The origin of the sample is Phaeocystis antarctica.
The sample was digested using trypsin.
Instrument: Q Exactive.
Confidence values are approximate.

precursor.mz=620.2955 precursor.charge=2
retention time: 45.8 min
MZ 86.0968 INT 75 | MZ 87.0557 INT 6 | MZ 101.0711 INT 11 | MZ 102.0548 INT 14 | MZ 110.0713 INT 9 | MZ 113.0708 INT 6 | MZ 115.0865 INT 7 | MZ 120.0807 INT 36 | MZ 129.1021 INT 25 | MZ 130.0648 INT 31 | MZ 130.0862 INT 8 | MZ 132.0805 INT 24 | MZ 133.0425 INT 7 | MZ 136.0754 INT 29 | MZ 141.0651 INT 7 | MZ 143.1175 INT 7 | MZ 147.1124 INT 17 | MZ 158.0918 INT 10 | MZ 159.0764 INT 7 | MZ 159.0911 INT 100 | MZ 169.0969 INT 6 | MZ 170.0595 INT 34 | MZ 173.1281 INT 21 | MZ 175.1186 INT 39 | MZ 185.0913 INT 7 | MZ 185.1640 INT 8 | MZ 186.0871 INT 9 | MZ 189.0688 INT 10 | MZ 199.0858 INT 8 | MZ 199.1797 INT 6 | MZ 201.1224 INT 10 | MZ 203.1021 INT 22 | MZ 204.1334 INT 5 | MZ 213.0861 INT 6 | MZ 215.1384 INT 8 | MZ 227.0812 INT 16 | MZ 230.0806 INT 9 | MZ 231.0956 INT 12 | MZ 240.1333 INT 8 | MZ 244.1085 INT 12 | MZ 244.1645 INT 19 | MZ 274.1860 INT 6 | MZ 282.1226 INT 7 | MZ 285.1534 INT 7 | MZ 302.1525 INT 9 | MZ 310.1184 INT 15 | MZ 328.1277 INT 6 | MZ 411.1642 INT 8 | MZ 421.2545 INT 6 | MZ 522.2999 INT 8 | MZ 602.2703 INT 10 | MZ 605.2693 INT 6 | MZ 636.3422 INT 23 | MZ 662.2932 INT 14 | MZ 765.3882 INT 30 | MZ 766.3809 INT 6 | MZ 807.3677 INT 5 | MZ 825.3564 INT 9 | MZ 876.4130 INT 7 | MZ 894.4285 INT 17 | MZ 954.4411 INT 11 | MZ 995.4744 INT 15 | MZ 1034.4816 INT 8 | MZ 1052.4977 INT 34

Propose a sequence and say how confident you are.
- GMLLYGPSGC[Carbamidomethyl]GK [99%]

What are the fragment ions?
y1 +K = 147.1124, y2 +G = 204.1334, y6 = 605.2693, y7 +G = 662.2932, y8 +Y = 825.3564, b2 +GM = 189.0688, b3 +L = 302.1525, y1-H2O = 129.1021, y1-NH3 = 130.0862, L/I immonium = 86.0968, C(cam) immonium = 133.0425, Y immonium = 136.0754

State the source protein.
Vesicle-fusing ATPase (PANT1444_LOCUS8170, A0A7S0HIX5), residues 506 to 517.

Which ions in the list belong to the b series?
b2 and b3.